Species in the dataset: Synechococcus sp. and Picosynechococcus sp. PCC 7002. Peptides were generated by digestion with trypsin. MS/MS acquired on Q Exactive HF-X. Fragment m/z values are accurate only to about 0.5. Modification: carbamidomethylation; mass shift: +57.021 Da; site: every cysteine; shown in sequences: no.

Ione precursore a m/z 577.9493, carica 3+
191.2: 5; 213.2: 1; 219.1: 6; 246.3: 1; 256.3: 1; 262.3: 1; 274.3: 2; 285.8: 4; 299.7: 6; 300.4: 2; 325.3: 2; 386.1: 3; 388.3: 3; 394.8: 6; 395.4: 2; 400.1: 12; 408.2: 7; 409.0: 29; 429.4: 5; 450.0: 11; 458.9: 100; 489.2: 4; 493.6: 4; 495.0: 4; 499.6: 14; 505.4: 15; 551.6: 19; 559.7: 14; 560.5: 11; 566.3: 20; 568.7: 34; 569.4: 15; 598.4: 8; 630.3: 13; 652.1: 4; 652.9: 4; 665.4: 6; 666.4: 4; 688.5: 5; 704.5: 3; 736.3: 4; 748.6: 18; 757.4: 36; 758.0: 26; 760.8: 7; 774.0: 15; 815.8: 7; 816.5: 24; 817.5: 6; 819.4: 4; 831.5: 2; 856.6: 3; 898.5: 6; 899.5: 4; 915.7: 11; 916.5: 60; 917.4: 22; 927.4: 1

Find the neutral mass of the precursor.
The value is 1730.826 Da, the product of (m/z − 1.00728) and 3.

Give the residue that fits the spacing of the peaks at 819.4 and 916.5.
The spacing of 97.1 matches proline (P), whose residue mass is 97.1.

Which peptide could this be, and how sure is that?
FAPINSWPDNTNLDK
Estimated confidence: 0.99

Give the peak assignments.
489.2 is y4, 704.5 is y6, 819.4 is y7, 916.5 is y8, 458.9 is y8^2, 551.6 is y9^2, 757.4 is y13^2, 219.1 is b2, 429.4 is b4, 630.3 is b6, 816.5 is b7, 409.0 is b7^2, 898.5 is y8-H2O, 450.0 is y8-H2O^2, 748.6 is y13-H2O^2, 191.2 is a2, 817.5 is b7 M+1, 917.4 is y8 M+1

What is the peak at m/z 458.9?
Peak m/z 458.9 -> y8^2: the last 8 residues (PDNTNLDK), charge 2+.

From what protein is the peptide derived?
Catalase-peroxidase (katG, B1XK45, Picosynechococcus sp.), residues 121 to 135.